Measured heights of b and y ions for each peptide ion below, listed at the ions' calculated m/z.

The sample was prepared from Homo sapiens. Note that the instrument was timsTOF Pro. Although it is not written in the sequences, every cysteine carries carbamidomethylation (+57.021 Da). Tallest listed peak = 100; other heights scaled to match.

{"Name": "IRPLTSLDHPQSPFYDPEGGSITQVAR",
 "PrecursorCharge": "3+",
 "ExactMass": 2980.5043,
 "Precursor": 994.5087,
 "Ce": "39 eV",
 "peaks": [[1114.585, 21.7, "y11+"], [974.974, 82.6, "y18++"], [934.471, 51.6, "b16++"], [896.520, 35.4, "b8+"], [876.957, 100.0, "b15++"], [862.418, 86.3, "y16++"], [673.365, 87.0, "b12++"]]}

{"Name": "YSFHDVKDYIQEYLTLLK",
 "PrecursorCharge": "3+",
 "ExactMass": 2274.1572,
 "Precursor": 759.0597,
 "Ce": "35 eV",
 "peaks": [[1155.510, 30.5, "b9+"], [1120.661, 44.6, "y9+"], [1065.033, 5.1, "b17++"], [1007.577, 41.8, "y8+"], [992.447, 41.2, "b8+"], [951.949, 75.7, "b15++"], [939.504, 39.6, "y15++"], [901.425, 41.8, "b14++"], [879.519, 50.3, "y7+"], [877.420, 52.5, "b7+"], [870.975, 46.9, "y14++"], [813.461, 5.1, "y13++"], [763.352, 35.0, "b12++"], [750.476, 65.5, "y6+"], [749.325, 32.8, "b6+"], [650.257, 59.9, "b5+"], [587.413, 35.0, "y5+"], [578.259, 40.1, "b9++"], [504.292, 89.3, "y8++"], [496.727, 100.0, "b8++"], [474.329, 52.5, "y4+"], [375.166, 57.1, "b6++"]]}

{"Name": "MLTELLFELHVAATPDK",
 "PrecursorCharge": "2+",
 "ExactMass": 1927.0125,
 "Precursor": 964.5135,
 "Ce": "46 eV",
 "peaks": [[1453.805, 28.7, "y13+"], [1340.721, 20.3, "y12+"], [1227.644, 5.1, "b10+"], [1227.637, 38.8, "y11+"], [1080.568, 49.8, "y10+"], [977.501, 28.7, "b8+"], [951.526, 39.2, "y9+"], [848.459, 34.6, "b7+"], [838.442, 34.2, "y8+"], [701.390, 25.7, "b6+"], [701.383, 49.4, "y7+"], [602.314, 50.6, "y6+"], [588.306, 46.8, "b5+"], [531.277, 41.4, "y5+"], [475.222, 11.8, "b4+"], [460.240, 19.8, "y4+"], [359.193, 92.0, "y3+"], [346.180, 3.8, "b3+"], [245.132, 100.0, "b2+"]]}

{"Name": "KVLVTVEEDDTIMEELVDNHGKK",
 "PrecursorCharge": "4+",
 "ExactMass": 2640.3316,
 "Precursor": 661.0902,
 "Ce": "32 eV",
 "peaks": [[1039.553, 41.2, "y9+"], [936.936, 86.8, "y16++"], [872.415, 100.0, "y15++"], [814.901, 56.6, "y14++"], [797.426, 44.8, "y7+"], [769.482, 48.5, "b7+"], [698.358, 64.7, "y6+"], [650.322, 94.9, "y11++"], [640.439, 45.6, "b6+"], [583.331, 79.4, "y5+"], [541.371, 61.8, "b5+"], [469.288, 72.1, "y4+"], [440.323, 55.9, "b4+"]]}

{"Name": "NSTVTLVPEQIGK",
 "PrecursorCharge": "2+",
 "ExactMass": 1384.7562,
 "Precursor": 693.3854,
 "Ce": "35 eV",
 "peaks": [[1184.688, 40.8, "y11+"], [1083.641, 19.3, "y10+"], [984.572, 28.7, "y9+"], [883.525, 28.2, "y8+"], [770.441, 100.0, "y7+"], [715.398, 50.2, "b7+"], [671.372, 44.4, "y6+"], [616.330, 30.1, "b6+"], [574.320, 32.3, "y5+"], [503.246, 34.1, "b5+"], [445.277, 30.1, "y4+"], [402.198, 43.5, "b4+"], [317.218, 31.4, "y3+"], [303.130, 61.4, "b3+"], [204.134, 34.1, "y2+"]]}

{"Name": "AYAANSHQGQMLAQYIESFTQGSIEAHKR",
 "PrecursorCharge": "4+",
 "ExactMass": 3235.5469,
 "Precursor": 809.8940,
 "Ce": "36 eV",
 "peaks": [[1489.739, 50.8, "y13+"], [1360.697, 37.1, "y12+"], [1343.616, 65.1, "b13+"], [1330.156, 25.0, "y23++"], [1273.665, 40.2, "y11+"], [1272.579, 28.8, "b12+"], [1170.539, 44.7, "b21++"], [1159.495, 49.2, "b11+"], [1126.596, 100.0, "y10+"], [1106.510, 97.0, "b20++"], [1039.537, 44.7, "y18++"], [1028.454, 47.7, "b10+"], [1025.549, 59.9, "y9+"], [982.995, 73.5, "y17++"], [947.476, 18.9, "y16++"], [900.396, 39.4, "b9+"], [897.490, 47.7, "y8+"], [883.447, 92.4, "y15++"], [840.469, 57.6, "y7+"], [801.915, 53.8, "y14++"], [753.437, 41.7, "y6+"], [745.373, 71.2, "y13++"], [736.341, 93.9, "b14++"], [715.316, 75.0, "b7+"], [672.312, 80.3, "b13++"], [640.353, 30.3, "y5+"], [580.251, 88.6, "b11++"], [578.257, 41.7, "b6+"], [514.731, 100.0, "b10++"], [511.310, 70.5, "y4+"], [491.225, 45.5, "b5+"], [306.145, 21.2, "b3+"], [235.108, 49.2, "b2+"]]}

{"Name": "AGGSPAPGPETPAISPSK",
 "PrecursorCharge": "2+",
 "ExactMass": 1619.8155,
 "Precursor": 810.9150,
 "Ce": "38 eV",
 "peaks": [[1203.600, 43.5, "b14+"], [1180.621, 29.7, "y12+"], [1083.568, 65.2, "y11+"], [1026.547, 40.6, "y10+"], [922.427, 32.6, "b11+"], [821.379, 25.4, "b10+"], [699.404, 61.6, "y7+"], [538.262, 100.0, "b7+"], [441.209, 100.0, "b6+"], [418.230, 26.8, "y4+"], [331.198, 92.0, "y3+"]]}

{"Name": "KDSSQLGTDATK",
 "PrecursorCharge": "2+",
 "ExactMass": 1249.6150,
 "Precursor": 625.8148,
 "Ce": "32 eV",
 "peaks": [[1122.527, 54.4, "y11+"], [1104.517, 100.0, "b11+"], [1007.500, 45.5, "y10+"], [932.432, 65.2, "b9+"], [920.468, 66.1, "y9+"], [705.378, 62.5, "y7+"], [659.336, 97.3, "b6+"], [592.294, 68.8, "y6+"], [546.252, 81.2, "b5+"], [535.272, 50.9, "y5+"], [434.225, 100.0, "y4+"], [331.161, 33.9, "b3+"]]}

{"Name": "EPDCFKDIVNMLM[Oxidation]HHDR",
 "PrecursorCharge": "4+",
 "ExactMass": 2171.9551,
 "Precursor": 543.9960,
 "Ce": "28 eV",
 "peaks": [[1022.464, 38.0, "y16++"], [955.424, 59.5, "y7+"], [824.383, 36.5, "y6+"], [711.299, 27.5, "y5+"], [698.827, 49.0, "y11++"], [584.771, 83.5, "y9++"], [564.264, 50.0, "y4+"], [552.755, 50.0, "b9++"], [535.237, 100.0, "y8++"], [478.215, 34.5, "y7++"], [427.205, 52.5, "y3+"], [290.146, 59.5, "y2+"]]}

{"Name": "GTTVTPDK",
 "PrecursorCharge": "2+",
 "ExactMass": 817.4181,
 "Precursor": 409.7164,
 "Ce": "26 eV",
 "peaks": [[672.320, 63.2, "b7+"], [660.356, 65.1, "y6+"], [559.309, 47.2, "y5+"], [460.240, 100.0, "y4+"], [359.193, 80.2, "y3+"], [262.140, 91.5, "y2+"]]}

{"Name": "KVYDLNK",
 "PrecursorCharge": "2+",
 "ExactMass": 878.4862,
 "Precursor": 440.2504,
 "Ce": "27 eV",
 "peaks": [[751.398, 36.4, "y6+"], [652.330, 100.0, "y5+"], [619.345, 28.2, "b5+"], [506.261, 36.4, "b4+"], [489.267, 47.3, "y4+"], [374.240, 36.4, "y3+"], [261.156, 51.8, "y2+"]]}

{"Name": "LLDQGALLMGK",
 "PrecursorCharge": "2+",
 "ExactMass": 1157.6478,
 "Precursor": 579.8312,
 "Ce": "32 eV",
 "peaks": [[1045.571, 73.5, "y10+"], [932.487, 96.4, "y9+"], [817.460, 74.7, "y8+"], [689.401, 100.0, "y7+"], [632.380, 79.5, "y6+"], [598.320, 73.5, "b6+"], [335.175, 61.4, "y3+"]]}

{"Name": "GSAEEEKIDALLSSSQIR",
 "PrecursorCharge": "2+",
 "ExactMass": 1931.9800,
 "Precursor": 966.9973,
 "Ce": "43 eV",
 "peaks": [[1343.669, 25.2, "b13+"], [1256.637, 48.6, "b12+"], [1202.674, 42.1, "y11+"], [1143.553, 52.3, "b11+"], [1089.590, 67.3, "y10+"], [1030.469, 73.8, "b10+"], [974.563, 79.4, "y9+"], [959.432, 100.0, "b9+"], [903.526, 99.1, "y8+"], [844.405, 79.4, "b8+"], [790.442, 65.4, "y7+"], [677.358, 60.7, "y6+"], [603.226, 57.0, "b6+"], [590.326, 86.9, "y5+"], [474.183, 79.4, "b5+"], [345.140, 65.4, "b4+"]]}

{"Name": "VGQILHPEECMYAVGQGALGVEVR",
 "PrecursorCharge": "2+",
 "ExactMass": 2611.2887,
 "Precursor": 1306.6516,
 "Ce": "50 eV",
 "peaks": [[928.521, 75.5, "y9+"], [874.478, 17.9, "b8+"], [800.462, 45.3, "y8+"], [672.404, 56.6, "y6+"], [648.383, 65.1, "b6+"], [559.320, 100.0, "y5+"], [398.240, 72.7, "b4+"]]}